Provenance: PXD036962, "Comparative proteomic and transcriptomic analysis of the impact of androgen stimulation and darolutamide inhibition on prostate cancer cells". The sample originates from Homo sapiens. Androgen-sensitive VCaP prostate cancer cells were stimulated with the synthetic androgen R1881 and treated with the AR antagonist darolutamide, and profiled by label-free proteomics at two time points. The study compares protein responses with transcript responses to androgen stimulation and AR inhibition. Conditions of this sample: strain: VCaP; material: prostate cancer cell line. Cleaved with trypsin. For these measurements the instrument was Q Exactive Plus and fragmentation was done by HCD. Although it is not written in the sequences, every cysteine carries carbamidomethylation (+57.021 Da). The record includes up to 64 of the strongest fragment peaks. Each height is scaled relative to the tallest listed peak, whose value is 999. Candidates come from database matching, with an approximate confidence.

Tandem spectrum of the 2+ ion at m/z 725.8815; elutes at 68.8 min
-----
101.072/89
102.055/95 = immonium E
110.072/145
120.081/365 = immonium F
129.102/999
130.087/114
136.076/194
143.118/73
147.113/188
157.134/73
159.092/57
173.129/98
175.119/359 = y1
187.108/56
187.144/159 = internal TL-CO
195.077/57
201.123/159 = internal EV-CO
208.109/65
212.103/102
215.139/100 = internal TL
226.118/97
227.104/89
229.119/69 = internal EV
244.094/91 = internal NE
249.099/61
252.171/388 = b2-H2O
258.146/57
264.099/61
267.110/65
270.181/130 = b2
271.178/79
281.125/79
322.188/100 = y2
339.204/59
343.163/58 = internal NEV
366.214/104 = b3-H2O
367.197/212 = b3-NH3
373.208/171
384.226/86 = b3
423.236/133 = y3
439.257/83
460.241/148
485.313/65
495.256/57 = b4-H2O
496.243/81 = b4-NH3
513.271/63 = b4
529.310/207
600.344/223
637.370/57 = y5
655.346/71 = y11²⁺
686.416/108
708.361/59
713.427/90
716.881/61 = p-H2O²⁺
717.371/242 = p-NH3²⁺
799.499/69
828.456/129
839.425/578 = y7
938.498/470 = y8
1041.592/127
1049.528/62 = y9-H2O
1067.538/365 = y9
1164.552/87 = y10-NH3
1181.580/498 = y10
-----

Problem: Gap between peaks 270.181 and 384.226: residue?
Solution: The step is 114.045; asparagine (N) has residue mass 114.043 and matches it.

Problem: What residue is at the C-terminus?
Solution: R, that is, arginine.

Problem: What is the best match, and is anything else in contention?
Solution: (fo)-IKNEVDSTLTFR
Chance of being right: 0.85
Lower-ranked matches: none found

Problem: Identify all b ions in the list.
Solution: b2, b3 and b4.

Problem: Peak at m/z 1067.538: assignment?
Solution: The identity of the m/z 1067.538 peak is y9: the last 9 residues (EVDSTLTFR), charge 1+.

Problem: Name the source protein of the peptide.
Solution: Succinate dehydrogenase [ubiquinone] iron-sulfur subunit, mitochondrial (SDHB, P21912), residues 79 to 90.

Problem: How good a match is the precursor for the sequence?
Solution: Theoretical m/z = 725.8805, thus error = +1.4 ppm.